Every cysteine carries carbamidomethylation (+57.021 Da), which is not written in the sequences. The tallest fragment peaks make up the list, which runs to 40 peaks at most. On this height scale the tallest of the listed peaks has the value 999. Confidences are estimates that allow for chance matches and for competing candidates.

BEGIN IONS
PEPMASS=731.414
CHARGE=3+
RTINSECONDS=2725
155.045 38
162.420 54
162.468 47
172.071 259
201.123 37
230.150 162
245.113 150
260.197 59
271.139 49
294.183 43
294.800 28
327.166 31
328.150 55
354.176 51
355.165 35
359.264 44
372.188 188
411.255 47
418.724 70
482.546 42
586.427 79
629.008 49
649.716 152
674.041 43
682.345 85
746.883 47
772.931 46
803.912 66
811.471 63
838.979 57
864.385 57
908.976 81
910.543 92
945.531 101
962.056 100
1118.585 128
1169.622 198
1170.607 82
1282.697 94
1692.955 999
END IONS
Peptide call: GNVTKPTIVISHEDDKVVIK
Est. probability: 0.99
PTMs: none
Theoretical neutral mass: 2191.2212 Da
Matched intensity: 66%
Neutral mass: 2191.220 Da
Peptide ends: one end was not made by the enzyme
Stretches of unproven order: G1-N2, P6-I8, S11-H12, E13-D15, K16-V17, I19-K20
Assignments:
155.045: b2-NH3+
172.071: b2+
201.123: int. VT
230.150: int. TK
260.197: y2+
271.139: b3+
354.176: b4-H2O+
355.165: b4-NH3+
359.264: y3+
372.188: b4+
586.427: y5+
803.912: b15++
811.471: b8+
908.976: b17-NH3++
910.543: b9+
945.531: y8+
1169.622: y10+
1282.697: y11+
1692.955: y15+

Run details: Sample: Carassius carassius. The sample: material: brain; extract: phosphopeptides (TiO2 enrichment). enzyme=trypsin. The instrument used was Q Exactive.